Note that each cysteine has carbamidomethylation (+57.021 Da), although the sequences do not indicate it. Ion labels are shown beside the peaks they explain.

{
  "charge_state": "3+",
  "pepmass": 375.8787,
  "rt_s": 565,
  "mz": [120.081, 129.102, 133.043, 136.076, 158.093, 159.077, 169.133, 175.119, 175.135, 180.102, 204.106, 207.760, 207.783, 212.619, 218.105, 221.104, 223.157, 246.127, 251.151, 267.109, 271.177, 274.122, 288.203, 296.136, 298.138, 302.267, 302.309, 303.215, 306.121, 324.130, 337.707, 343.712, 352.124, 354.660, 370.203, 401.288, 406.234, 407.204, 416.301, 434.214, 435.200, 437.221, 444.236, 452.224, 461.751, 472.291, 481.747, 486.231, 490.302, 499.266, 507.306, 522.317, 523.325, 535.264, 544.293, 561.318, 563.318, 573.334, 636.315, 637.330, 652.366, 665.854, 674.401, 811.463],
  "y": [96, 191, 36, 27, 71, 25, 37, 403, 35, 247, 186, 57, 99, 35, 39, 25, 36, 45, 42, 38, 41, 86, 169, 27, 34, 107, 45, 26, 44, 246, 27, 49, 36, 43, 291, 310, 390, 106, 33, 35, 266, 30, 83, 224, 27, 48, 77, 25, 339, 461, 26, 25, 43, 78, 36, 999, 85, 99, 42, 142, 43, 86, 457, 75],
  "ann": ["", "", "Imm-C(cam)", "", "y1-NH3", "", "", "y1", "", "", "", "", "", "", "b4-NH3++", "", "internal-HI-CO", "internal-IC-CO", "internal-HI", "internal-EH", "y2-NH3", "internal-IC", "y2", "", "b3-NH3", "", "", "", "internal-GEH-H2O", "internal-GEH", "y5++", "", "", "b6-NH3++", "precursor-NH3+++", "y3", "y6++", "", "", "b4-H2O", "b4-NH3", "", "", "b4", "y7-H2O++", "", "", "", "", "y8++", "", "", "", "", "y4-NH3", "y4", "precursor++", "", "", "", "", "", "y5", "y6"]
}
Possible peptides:
* KGEHICLIR	0.99
Formula: C48H84N16O13S | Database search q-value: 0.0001 | Protein match: Vinexin (SORBS3, O60504) | Location: 477-485 | Residues whose order the peaks leave open: G2-E3

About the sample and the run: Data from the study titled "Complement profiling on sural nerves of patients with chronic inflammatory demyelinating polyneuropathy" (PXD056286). Species sampled: Homo sapiens. Conditions of this sample: material: sural nerve. Enzyme used for proteolysis: trypsin. Measured on Q Exactive HF (HCD).